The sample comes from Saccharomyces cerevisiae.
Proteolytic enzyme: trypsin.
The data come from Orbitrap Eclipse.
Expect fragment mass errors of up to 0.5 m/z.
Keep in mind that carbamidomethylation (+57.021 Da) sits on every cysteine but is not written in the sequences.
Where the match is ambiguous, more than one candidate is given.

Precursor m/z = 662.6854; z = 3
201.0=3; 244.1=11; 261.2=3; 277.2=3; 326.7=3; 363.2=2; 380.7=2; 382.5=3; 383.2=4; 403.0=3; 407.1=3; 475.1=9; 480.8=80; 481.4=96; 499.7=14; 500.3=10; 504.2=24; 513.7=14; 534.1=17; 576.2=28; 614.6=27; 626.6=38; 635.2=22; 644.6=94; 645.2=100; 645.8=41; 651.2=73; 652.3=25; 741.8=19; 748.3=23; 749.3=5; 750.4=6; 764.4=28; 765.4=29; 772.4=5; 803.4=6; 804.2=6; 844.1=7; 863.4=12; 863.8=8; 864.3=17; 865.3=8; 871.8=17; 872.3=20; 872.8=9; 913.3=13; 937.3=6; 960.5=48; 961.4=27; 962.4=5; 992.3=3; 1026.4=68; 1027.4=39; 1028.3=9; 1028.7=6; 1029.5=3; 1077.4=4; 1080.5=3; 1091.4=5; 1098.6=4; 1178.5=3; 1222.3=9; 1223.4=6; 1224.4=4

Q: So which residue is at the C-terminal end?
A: Lysine, written K.

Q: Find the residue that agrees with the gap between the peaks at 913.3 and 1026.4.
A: The separation is 113.1, consistent with leucine or isoleucine (L/I) at residue mass 113.1.

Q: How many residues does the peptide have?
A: 16 residues long.

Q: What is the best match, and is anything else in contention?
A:
1) MKFYIDDLPVLFPYPK - 99%

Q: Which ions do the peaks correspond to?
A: 480.8: y8(2+), 651.2: y5, 1026.4: b8, 960.5: y8, 1027.4: b8 isotope, 764.4: y6, 961.4: y8 isotope, 504.2: y4, 872.3: b14(2+), 741.8: b12(2+), 864.3: y14(2+), 513.7: b8(2+), 913.3: b7, 863.4: y7, 244.1: y2